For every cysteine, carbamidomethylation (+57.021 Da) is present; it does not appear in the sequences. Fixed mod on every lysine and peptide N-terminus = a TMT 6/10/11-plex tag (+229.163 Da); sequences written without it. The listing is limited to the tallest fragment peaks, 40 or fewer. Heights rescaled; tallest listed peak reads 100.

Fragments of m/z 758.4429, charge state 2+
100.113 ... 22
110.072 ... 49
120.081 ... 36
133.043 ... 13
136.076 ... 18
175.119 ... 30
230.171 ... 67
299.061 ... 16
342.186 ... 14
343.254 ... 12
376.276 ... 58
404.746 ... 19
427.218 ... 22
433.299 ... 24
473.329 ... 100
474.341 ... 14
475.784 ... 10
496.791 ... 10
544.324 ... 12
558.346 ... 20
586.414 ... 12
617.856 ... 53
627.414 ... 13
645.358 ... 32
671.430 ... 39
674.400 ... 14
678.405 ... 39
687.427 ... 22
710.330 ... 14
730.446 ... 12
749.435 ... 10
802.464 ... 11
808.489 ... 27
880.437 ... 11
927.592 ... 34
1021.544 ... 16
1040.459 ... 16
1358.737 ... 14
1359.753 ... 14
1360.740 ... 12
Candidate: MLGSLASIIPER
Estimated confidence: 60%
Other candidates: LNSGSGISHGK via the M+1 peak, probability 5%
Another sequence also explains some of the peaks.
What each peak is for the first candidate:
175.119: y_1+
230.171: intact tag
749.435: prec-H2O++
802.464: b_6+
Looks chimeric with: SVAAIHPSLEIPMLIPK [z=3] - y_1+ 376.276, y_2+ 473.329, b_4+ 558.346, y_3+ 586.414, b_5+ 671.430, b_6+ 808.489, y_6+ 927.592

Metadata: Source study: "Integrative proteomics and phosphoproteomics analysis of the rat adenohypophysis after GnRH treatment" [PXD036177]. Sample origin: Rattus norvegicus. Experimental condition: material: adenohypophysis; multiplexed conditions: negative control and GnRH (gonadorelin) treated. Protease: trypsin. Run on Q Exactive HF, fragmented with HCD.